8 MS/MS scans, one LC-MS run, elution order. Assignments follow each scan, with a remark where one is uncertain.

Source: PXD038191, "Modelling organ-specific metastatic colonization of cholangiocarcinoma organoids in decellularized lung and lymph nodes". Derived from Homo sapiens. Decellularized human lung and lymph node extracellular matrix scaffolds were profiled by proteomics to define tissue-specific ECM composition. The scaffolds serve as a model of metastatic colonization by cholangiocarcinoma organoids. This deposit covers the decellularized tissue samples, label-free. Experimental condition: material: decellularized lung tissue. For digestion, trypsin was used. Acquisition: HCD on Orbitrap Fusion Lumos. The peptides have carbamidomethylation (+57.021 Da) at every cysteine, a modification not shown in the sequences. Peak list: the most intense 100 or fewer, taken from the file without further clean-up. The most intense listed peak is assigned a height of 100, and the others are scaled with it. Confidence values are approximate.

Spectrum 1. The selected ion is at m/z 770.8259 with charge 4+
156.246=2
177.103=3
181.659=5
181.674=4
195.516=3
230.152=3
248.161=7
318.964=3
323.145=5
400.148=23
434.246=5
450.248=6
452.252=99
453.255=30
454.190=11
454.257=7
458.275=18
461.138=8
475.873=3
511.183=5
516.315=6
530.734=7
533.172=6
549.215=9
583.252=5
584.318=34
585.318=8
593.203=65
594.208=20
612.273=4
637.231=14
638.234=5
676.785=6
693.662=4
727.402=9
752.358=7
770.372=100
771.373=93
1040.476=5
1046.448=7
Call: unassigned

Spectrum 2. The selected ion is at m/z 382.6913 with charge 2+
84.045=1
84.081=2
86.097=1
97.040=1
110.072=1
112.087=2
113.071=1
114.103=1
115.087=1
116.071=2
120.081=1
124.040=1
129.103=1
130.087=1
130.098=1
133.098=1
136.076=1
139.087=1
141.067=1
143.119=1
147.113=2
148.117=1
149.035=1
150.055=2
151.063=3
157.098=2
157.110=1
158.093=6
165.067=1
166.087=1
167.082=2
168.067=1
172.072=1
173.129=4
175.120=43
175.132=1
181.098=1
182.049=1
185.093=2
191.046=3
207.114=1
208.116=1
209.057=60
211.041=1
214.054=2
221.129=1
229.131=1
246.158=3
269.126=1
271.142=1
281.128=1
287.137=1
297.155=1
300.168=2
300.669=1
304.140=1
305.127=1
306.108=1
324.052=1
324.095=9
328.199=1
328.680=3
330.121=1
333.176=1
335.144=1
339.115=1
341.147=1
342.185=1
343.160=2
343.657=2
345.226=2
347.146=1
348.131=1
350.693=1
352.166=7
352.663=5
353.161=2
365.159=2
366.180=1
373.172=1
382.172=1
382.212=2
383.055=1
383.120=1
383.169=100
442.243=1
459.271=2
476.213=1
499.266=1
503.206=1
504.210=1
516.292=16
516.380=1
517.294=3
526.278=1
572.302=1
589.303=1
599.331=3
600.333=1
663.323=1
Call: TM(+15.99)GNVAR
How sure: 99%
Could also be: none close
Labelled peaks:
175.120,y1
246.158,y2
345.226,y3
459.271,y4
516.292,y5
663.323,y6
157.110,y1-H2O
158.093,y1-NH3
229.131,y2-NH3
328.199,y3-NH3
442.243,y4-NH3
499.266,y5-NH3
599.331,y6-CH4SO
185.093,b2-CH4SO
350.693,precursor-CH4SO++
271.142,GNV internal
112.087,imm R-NH3
517.294,y5 M+1
600.333,y6-CH4SO M+1

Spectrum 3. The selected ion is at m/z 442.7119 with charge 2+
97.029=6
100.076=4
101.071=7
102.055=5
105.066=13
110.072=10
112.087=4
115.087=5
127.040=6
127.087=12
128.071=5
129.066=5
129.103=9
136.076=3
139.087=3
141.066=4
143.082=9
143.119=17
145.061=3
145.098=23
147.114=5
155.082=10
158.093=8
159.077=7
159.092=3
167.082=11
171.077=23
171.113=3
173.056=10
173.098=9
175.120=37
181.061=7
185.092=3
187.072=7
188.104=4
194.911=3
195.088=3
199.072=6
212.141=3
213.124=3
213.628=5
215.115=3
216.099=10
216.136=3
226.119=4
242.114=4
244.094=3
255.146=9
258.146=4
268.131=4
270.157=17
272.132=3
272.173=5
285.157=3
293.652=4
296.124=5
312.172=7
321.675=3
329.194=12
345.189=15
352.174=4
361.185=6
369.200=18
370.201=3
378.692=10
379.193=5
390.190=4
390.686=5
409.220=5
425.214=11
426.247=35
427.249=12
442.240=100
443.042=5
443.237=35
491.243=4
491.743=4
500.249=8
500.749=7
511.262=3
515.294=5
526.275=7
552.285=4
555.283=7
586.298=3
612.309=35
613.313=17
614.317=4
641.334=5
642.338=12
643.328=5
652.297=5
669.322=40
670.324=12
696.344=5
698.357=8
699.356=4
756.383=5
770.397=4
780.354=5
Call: SQGGWGHR
How sure: 95%
Could also be: none close
Labelled peaks:
175.120,y1
312.172,y2
369.200,y3
555.283,y4
612.309,y5
669.322,y6
216.099,b2
158.093,y1-NH3
352.174,y3-NH3
652.297,y6-NH3
780.354,y7-NH3
390.686,y7-NH3++
199.072,b2-NH3
188.104,a2
101.071,imm Q
110.072,imm H
112.087,imm R-NH3
159.092,imm W
370.201,y3 M+1
613.313,y5 M+1
614.317,y5 M+2
670.324,y6 M+1

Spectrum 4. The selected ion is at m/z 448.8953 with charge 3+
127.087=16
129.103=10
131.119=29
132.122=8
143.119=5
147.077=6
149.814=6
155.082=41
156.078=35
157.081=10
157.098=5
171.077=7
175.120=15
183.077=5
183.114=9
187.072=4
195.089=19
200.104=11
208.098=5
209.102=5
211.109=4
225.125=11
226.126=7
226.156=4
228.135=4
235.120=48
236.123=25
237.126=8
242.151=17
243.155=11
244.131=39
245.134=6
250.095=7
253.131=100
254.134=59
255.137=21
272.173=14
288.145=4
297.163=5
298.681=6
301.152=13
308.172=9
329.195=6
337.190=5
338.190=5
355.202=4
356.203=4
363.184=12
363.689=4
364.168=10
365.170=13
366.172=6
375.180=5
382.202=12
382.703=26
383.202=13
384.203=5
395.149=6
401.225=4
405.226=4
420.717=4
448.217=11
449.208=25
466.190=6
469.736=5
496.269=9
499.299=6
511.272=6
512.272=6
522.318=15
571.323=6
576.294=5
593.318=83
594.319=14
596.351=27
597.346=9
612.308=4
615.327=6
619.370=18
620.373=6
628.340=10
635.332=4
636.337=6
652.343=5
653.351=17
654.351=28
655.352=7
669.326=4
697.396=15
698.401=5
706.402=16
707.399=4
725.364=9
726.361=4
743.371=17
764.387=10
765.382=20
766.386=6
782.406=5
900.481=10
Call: HPACM(+15.99)LPPHLR
How sure: 90%
Could also be: none close
Labelled peaks:
175.120,y1
522.318,y4
619.370,y5
235.120,b2
466.190,b4
288.145,b3-H2O
620.373,y5 M+1

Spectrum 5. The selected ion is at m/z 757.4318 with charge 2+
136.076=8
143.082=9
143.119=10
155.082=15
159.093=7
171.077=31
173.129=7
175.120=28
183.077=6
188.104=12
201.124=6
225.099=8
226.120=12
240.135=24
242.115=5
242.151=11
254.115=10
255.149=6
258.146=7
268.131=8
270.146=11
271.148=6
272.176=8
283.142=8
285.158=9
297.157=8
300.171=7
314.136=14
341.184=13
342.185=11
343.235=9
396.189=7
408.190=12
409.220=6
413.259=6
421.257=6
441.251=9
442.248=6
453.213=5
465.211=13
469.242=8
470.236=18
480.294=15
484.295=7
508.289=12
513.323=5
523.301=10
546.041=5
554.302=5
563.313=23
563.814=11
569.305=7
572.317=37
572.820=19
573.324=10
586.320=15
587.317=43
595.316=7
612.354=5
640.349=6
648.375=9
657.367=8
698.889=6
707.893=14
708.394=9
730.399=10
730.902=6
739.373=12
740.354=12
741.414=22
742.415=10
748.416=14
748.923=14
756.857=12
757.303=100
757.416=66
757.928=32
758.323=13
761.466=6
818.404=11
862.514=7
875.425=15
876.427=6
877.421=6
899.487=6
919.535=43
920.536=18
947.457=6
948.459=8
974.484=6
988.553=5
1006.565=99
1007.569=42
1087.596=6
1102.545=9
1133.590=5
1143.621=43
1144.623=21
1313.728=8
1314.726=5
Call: VTGLHSGTLQVFVR
How sure: 99%
Could also be: none close
Labelled peaks:
175.120,y1
421.257,y3
648.375,y5
761.466,y6
862.514,y7
919.535,y8
1006.565,y9
1143.621,y10
572.317,y10++
1313.728,y12
657.367,y12++
707.893,y13++
201.124,b2
258.146,b3
508.289,b5
595.316,b6
988.553,y9-H2O
563.313,y10-H2O++
698.889,y13-H2O++
240.135,b3-H2O
173.129,a2
480.294,a5
748.416,precursor-H2O++
409.220,TGLH internal
563.814,y10-H2O++ M+1
572.820,y10++ M+1
573.324,y10++ M+2
708.394,y13++ M+1
748.923,precursor-H2O++ M+1
920.536,y8 M+1
1007.569,y9 M+1
1144.623,y10 M+1
1314.726,y12 M+1

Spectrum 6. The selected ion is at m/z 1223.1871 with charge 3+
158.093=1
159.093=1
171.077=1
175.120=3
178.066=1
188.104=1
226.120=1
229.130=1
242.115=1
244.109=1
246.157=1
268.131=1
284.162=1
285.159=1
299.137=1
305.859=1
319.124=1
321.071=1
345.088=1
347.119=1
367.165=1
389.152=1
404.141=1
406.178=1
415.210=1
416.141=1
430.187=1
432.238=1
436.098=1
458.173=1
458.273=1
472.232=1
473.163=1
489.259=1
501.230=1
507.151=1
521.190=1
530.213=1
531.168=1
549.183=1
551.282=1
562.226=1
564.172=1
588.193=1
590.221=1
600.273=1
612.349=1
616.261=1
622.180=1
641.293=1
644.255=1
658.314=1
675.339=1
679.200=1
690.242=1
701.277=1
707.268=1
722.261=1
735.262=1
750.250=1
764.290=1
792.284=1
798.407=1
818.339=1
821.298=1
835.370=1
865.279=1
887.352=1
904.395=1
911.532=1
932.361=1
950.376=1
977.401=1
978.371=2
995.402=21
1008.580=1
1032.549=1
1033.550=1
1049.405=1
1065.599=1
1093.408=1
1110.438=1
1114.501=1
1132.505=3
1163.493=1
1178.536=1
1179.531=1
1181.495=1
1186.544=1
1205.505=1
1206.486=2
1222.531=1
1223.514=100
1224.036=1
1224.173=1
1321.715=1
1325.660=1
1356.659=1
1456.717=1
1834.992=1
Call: no confident match

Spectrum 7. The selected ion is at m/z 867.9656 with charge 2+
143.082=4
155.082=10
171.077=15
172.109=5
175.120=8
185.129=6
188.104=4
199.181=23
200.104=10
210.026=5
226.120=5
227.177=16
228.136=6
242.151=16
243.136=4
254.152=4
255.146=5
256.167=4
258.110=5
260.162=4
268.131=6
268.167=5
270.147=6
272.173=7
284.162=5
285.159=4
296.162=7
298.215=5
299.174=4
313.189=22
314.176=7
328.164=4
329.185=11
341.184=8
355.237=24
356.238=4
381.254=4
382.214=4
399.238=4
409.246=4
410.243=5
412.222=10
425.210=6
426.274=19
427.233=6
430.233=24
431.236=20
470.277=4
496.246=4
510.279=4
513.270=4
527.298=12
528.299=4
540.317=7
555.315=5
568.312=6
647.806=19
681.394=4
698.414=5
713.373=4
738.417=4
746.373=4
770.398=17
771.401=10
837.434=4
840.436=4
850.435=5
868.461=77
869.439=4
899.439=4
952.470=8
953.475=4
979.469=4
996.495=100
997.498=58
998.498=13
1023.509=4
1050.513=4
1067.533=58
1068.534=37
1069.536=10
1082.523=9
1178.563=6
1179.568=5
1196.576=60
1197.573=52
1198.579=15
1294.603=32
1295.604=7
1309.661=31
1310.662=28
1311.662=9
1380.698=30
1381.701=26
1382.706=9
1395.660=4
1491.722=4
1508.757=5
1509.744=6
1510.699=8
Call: LLQALEAPEGWGPTPR
How sure: 99%
Could also be: none close
Labelled peaks:
175.120,y1
272.173,y2
470.277,y4
527.298,y5
713.373,y6
770.398,y7
899.439,y8
996.495,y9
1067.533,y10
1196.576,y11
1309.661,y12
1380.698,y13
1508.757,y14
227.177,b2
355.237,b3
426.274,b4
255.146,y2-NH3
979.469,y9-NH3
1050.513,y10-NH3
1178.563,y11-H2O
1491.722,y14-NH3
746.373,y14-NH3++
409.246,b4-NH3
199.181,a2
155.082,GP internal
172.109,QA-CO internal
185.129,AL internal
200.104,QA internal
242.151,LQ internal
243.136,LE internal
296.162,PTP internal
313.189,LQA internal
356.238,b3 M+1
528.299,y5 M+1
771.401,y7 M+1
997.498,y9 M+1
998.498,y9 M+2
1068.534,y10 M+1
1069.536,y10 M+2
1179.568,y11-H2O M+1
1197.573,y11 M+1
1198.579,y11 M+2
1310.662,y12 M+1
1311.662,y12 M+2
1381.701,y13 M+1
1382.706,y13 M+2

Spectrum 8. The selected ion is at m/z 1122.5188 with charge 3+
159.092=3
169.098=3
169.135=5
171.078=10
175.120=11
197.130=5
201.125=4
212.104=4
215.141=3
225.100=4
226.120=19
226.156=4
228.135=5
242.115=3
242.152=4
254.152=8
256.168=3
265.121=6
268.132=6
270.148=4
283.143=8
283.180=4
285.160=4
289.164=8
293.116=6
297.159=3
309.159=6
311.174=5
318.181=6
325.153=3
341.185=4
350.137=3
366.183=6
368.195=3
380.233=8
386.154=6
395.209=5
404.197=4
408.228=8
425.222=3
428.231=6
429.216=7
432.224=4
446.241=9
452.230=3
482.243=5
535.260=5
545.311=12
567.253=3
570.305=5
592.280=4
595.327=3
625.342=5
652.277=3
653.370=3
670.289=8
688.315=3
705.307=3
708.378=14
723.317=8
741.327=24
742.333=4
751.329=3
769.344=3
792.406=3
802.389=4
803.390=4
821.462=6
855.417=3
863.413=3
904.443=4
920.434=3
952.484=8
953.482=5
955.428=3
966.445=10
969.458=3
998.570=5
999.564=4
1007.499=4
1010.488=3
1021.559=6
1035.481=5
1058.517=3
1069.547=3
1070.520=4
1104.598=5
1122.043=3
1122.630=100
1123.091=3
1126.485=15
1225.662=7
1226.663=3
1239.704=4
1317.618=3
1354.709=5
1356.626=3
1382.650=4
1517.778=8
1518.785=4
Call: unknown